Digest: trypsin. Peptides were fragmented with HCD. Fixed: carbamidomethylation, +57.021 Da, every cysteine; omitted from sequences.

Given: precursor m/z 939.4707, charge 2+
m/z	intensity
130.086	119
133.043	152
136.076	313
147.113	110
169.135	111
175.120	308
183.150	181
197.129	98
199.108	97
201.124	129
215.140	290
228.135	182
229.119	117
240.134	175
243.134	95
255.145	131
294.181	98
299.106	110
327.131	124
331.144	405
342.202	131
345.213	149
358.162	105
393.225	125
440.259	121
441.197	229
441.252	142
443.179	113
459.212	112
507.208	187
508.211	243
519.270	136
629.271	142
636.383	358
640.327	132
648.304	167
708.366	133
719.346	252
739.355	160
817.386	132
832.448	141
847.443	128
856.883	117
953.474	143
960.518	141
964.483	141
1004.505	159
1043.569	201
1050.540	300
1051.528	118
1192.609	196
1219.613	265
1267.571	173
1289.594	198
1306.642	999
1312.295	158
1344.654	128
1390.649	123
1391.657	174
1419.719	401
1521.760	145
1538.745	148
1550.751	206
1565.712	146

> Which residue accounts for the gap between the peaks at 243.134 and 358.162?
The observed gap, 115.028, agrees with the residue mass of aspartate (D), 115.027.

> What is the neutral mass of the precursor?
Computed: 1876.927 Da. Method: (m/z − 1.00728) × 2.

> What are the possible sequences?
LEDTINDLQQSVEAFR - very strong, 99%

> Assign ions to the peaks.
y1 at 175.120 | y3 at 393.225 | y6 at 708.366 | y8 at 964.483 | y10 at 1192.609 | y11 at 1306.642 | y12 at 1419.719 | b2 at 243.134 | b3 at 358.162 | b4 at 459.212 | y11-NH3 at 1289.594 | b4-H2O at 441.197 | b14-H2O at 1538.745 | a2 at 215.140

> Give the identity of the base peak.
The signal at m/z 1306.642 is annotated y11: the last 11 residues (NDLQQSVEAFR), charge 1+.

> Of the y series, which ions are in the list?
y1, y3, y6, y8, y10, y11 and y12.

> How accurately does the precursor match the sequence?
Theory gives m/z 939.4656; the error is then +5.4 ppm.